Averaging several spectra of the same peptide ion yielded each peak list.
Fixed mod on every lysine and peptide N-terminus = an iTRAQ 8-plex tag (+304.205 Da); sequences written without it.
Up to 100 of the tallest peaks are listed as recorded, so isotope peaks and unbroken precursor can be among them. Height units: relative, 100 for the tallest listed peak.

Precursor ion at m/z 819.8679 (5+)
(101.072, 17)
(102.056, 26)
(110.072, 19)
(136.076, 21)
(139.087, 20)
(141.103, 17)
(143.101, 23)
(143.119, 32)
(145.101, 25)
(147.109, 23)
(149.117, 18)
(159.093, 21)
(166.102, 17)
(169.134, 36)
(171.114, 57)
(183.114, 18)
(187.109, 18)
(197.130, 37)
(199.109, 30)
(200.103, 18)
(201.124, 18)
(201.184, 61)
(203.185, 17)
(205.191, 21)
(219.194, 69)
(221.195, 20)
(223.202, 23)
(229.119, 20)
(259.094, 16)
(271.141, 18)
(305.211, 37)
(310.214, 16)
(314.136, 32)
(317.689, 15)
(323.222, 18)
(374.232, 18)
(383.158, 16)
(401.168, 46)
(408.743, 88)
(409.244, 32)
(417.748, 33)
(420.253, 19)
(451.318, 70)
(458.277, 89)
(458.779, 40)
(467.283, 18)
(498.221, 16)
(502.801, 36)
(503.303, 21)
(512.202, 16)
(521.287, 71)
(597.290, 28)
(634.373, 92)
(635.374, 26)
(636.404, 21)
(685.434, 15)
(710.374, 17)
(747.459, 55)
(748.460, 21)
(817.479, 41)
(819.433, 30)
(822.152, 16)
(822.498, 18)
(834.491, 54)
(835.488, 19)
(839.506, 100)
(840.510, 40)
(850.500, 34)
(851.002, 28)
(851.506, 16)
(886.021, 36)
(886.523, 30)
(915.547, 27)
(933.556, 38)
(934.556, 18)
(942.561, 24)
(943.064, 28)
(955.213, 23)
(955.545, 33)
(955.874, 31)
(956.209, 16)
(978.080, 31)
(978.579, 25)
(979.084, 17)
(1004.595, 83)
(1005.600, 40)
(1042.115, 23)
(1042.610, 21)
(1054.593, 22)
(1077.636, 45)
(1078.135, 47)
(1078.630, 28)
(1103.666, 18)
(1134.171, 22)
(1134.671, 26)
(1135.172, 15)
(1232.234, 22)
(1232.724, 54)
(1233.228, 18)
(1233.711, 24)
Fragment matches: imm Q 101.07, imm E 102.06, imm H 110.07, int AQA 271.14, tag ion 305.21, int PVI 310.21, int PTD 314.14, int PTDS 401.17, y5 2+ 420.25, y1 451.32, int PTDSP 498.22, b2 521.29, int PTDSPV 597.29, b3 634.37, b3 isotope 635.37, y6 2+ 636.40, y3 685.43, b4 747.46, b4 isotope 748.46, b5 834.49, b5 isotope 835.49, y5 839.51, y5 isotope 840.51, y10 2+ 850.50, y10 2+ isotope 851.00, y10 2+ 2nd isotope 851.51, y11 2+ 886.02, y11 2+ isotope 886.52, b6-H2O 915.55, b6 933.56, b6 isotope 934.56, y12 2+ 942.56, y12 2+ isotope 943.06, y22 3+ 955.21, y22 3+ isotope 955.55, y22 3+ 2nd isotope 955.87, y22 3+ 3rd isotope 956.21, y13 2+ 978.08, y13 2+ isotope 978.58, y13 2+ 2nd isotope 979.08, b7 1004.60, b7 isotope 1005.60, y14 2+ 1042.12, y14 2+ isotope 1042.61, y15 2+ 1077.64, y15 2+ isotope 1078.14, y15 2+ 2nd isotope 1078.63, b8 1103.67, y16 2+ 1134.17, y16 2+ isotope 1134.67, y16 2+ 2nd isotope 1135.17, y18 2+ 1232.23, b9 1232.72, b9 isotope 1233.71
ID: TDLISVAVEPTDSPVIAQALAGEEIKPGPHK
Probability: 0.99
Modified residues: only the fixed ones; Chemical formula: C162[13C]21H304N45[15N]3O56; Monoisotopic mass: 4094.3031 Da; Bonds covered: 20 of 30; Protein match: Cysteine synthase A (cysK, P0ABK5); Protein positions: 196-226; Species: Escherichia coli; Residues the ladder does not order: T1-D2, P10-S13, P14-V15, G22-I25, P27-G28, P29-H30

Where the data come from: The analysed material came from Escherichia coli. The fragmentation method was HCD.